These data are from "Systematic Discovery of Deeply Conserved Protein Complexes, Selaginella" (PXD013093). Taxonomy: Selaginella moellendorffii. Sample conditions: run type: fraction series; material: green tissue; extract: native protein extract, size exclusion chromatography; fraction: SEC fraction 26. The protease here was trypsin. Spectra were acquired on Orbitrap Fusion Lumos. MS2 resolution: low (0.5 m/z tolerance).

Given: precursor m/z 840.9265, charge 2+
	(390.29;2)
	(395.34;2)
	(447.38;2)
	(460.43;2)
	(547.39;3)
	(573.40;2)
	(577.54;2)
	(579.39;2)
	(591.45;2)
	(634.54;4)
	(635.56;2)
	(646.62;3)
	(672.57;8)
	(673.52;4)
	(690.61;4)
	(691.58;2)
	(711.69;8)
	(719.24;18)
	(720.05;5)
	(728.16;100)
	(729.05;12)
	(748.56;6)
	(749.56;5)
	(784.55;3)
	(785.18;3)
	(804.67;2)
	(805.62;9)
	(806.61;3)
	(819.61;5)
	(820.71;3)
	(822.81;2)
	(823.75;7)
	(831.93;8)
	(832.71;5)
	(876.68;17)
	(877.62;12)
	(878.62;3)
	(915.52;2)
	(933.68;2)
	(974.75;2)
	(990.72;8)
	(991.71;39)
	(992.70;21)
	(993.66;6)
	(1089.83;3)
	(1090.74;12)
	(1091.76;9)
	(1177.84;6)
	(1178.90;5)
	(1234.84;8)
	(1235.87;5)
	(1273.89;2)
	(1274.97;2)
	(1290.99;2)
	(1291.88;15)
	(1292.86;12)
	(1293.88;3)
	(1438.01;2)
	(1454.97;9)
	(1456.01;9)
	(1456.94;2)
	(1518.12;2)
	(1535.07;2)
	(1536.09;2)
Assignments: y4 (460.43); y5 (547.39); y6 (634.54); y7 (748.56); y8 (819.61); y9 (876.68); y10 (991.71); y11 (1090.74); y12 (1177.84); y13 (1234.84); y14 (1291.88); y14++ (646.62); y15 (1454.97); y15++ (728.16); y16++ (784.55); b4 (447.38); b6 (591.45); b7 (690.61); b8 (805.62); b10 (933.68); y15-H2O++ (719.24); b6-H2O (573.40); b7-H2O (672.57); y6 13C (635.56); b7-H2O 13C (673.52); b7 13C (691.58); b8 13C (806.61); y8 13C (820.71); y10 13C (992.70); y11 13C (1091.76); y12 13C (1178.90); y13 13C (1235.87); y14 13C (1292.86); y15 13C (1456.01)
Possible identities: {"IIYGGSVN(+0.98)GANSSELAK": "95%"}
Intensity explained: 75%
Bond coverage: 13 of 16
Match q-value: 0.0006
Precursor neutral mass: 1679.838 Da
Order taken from the database: E14-K17